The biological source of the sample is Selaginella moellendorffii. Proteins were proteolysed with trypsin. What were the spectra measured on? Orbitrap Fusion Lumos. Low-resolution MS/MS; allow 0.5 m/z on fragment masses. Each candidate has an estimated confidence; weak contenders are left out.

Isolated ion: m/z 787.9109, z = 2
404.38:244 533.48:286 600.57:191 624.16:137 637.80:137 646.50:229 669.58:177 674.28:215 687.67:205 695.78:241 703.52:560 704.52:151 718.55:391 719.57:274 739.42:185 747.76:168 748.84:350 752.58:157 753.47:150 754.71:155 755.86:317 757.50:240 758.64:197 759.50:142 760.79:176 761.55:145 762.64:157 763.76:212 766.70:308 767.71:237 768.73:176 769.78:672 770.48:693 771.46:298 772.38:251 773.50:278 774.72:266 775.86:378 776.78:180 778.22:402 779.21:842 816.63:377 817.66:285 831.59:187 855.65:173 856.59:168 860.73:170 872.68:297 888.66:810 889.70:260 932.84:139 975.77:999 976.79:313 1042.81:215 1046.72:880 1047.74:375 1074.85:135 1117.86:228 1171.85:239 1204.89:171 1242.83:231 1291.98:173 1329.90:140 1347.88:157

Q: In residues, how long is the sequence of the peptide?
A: It has 17 residues.

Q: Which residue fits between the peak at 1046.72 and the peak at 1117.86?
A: The gap equals 71.14 and corresponds to alanine (A), which has a residue mass of 71.04.

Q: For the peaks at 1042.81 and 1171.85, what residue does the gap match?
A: Gap 129.04: glutamate (E), residue mass 129.04.

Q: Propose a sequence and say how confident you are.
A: LAVSSAASGQGLEASAR
Posterior probability: 99%
Also possible: none close

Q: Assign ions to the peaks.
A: y10 975.77 | y11 1046.72 | precursor-H2O²⁺ 779.21 | y9 888.66 | y7 703.52 | y11 iso1 1047.74 | y10 iso1 976.79 | b10 872.68 | y5 533.48 | y9 iso1 889.70 | y4 404.38 | b13 1171.85 | b14 1242.83 | y6 646.50 | y12 1117.86 | b12 1042.81 | b7 600.57 | y8 831.59 | b8-H2O 669.58 | b10-NH3 855.65 | y13 1204.89 | y7 iso1 704.52 | b15 1329.90

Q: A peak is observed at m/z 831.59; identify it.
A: Assignment for m/z 831.59: y8, i.e. the last 8 residues (QGLEASAR), charge 1+.